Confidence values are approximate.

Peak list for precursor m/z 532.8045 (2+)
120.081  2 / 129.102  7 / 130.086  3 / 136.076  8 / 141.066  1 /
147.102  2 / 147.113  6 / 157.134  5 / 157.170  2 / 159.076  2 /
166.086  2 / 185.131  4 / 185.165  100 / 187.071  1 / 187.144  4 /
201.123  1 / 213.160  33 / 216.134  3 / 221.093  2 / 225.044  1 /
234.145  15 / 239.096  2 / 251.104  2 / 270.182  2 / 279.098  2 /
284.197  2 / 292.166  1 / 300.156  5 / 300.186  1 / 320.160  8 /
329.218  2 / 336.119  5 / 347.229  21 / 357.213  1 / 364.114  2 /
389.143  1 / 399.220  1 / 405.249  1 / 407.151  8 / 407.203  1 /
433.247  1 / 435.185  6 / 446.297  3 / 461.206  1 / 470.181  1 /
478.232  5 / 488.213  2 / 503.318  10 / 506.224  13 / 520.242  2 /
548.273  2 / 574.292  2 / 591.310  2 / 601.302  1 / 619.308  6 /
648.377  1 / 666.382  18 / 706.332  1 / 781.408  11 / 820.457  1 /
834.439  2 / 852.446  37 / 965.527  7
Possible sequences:
- VLADYGVLSK (secure, 99%)
Modifications: none
Theoretical neutral mass: 1063.5914 Da
Mass error: +2.9 ppm
Intensity explained: 83%
Source protein: Flagellar radial spoke protein 1 (RSP1, Q27YU0)
Location: 429-438
Organism: Chlamydomonas reinhardtii
Order not fixed by the main ion series: none
Peaks accounted for: y1 +K (147.113) | y2 +S (234.145) | y3 +L (347.229) | y4 +V (446.297) | y5 +G (503.318) | y6 +Y (666.382) | y7 +D (781.408) | y8 +A (852.446) | y9 +L (965.527) | b2 +VL (213.160) | b3 +A (284.197) | b4 +D (399.220) | b6 +YG (619.308) | y1-H2O (129.102) | y1-NH3 (130.086) | y2-H2O (216.134) | y3-H2O (329.218) | y6-H2O (648.377) | y8-H2O (834.439) | b6-H2O (601.302) | a2 (185.165) | a6 (591.310) | internal AD-CO (159.076) | internal AD (187.071) | internal LS (201.123) | internal YG (221.093) | internal DY-CO (251.104) | internal GVL (270.182) | internal DY (279.098) | internal LAD (300.156) | internal YGV (320.160) | internal DYG (336.119) | internal GVLS (357.213) | internal YGVL (433.247) | internal DYGV (435.185) | imm(Y) (136.076)

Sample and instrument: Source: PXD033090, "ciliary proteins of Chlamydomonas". Species: Chlamydomonas reinhardtii. Recorded for this sample: strain: 21gr (CC-1690, mt+); genotype: wild type; material: cilia. Protein cleavage by trypsin. The instrument was Q Exactive HF, and the fragmentation method was HCD.